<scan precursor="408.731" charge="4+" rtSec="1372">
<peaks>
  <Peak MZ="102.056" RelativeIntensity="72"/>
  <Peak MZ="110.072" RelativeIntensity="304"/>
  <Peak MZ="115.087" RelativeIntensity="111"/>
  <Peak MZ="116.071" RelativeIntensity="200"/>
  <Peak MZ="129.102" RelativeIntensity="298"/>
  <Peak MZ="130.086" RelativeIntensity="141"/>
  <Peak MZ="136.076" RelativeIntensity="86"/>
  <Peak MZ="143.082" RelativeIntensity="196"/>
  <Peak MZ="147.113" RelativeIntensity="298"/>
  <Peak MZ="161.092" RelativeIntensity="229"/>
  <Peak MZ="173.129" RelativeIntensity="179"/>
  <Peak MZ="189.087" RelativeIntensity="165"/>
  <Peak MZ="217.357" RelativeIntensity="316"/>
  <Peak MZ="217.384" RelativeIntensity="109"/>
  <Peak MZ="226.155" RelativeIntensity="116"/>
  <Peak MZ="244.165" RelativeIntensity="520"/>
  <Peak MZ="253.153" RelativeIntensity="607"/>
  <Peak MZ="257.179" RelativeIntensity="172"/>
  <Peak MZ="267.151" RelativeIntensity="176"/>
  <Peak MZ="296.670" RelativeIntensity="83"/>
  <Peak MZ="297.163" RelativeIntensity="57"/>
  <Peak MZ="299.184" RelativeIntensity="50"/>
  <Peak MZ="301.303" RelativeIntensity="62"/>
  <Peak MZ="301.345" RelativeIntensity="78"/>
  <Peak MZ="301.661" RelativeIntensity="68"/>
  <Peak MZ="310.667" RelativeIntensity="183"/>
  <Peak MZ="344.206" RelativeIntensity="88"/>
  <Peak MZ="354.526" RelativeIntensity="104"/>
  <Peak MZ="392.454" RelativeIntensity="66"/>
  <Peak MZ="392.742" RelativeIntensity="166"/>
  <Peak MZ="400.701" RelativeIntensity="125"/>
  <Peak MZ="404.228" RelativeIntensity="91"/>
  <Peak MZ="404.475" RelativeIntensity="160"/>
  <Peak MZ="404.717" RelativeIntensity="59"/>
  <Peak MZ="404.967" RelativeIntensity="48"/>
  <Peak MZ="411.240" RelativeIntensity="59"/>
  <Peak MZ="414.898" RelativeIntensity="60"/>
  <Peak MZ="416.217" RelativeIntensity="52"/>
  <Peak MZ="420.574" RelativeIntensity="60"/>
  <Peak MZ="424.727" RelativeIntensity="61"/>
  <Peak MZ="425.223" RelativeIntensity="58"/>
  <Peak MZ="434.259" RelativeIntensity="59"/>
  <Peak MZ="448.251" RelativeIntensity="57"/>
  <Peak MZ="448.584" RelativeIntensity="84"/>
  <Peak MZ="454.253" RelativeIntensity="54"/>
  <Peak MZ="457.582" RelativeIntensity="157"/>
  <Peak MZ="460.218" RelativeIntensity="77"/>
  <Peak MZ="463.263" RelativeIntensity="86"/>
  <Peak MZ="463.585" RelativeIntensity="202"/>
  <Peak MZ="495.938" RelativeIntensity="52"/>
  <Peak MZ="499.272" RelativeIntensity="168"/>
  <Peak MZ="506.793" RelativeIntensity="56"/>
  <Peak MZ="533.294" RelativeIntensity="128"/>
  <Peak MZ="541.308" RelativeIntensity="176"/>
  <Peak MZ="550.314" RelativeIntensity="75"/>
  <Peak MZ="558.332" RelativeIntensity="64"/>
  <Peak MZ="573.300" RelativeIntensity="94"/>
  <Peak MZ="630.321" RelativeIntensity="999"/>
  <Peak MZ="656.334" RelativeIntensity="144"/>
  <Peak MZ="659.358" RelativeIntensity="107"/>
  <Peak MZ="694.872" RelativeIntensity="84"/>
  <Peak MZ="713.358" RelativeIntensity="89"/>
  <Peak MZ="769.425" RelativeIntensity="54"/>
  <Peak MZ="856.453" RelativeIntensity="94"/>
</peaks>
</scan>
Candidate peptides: {"AARPHSIDGRVVEPK": "near certain"}
Formula: C70H118N24O21
Calculated monoisotopic mass: 1630.8903 Da
Backbone bonds with an ion: 9 of 14
Source protein: Heterogeneous nuclear ribonucleoproteins A2/B1 (Hnrnpa2b1, O88569)
Species: Mus musculus
Cleavage: one end was not made by the enzyme
Explained peaks: 102.056 is imm(E) | 110.072 is imm(H) | 115.087 is a2 | 129.102 is y1-H2O | 130.086 is y1-NH3 | 143.082 is b2 | 147.113 is y1 | 226.155 is y2-H2O | 244.165 is y2 | 267.151 is b5++ | 299.184 is b3 | 301.661 is b6-H2O++ | 310.667 is b6++ | 354.526 is b10+++ | 392.742 is y7++ | 404.228 is prec-H2O++++ | 404.475 is prec-NH3++++ | 420.574 is b12+++ | 424.727 is b8++ | 463.585 is b13+++ | 495.938 is b14+++ | 506.793 is y9++ | 533.294 is b5 | 541.308 is y10-H2O++ | 550.314 is y10++ | 694.872 is b13++

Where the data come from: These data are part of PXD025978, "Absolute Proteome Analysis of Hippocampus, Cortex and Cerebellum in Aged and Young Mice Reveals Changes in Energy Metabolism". The biological material was derived from Mus musculus. The sample: strain: C57BL/10J; extract: SDS lysate, MED FASP LysC and trypsin digest. Enzyme: trypsin. MS/MS on Q Exactive HF, fragmentation by HCD.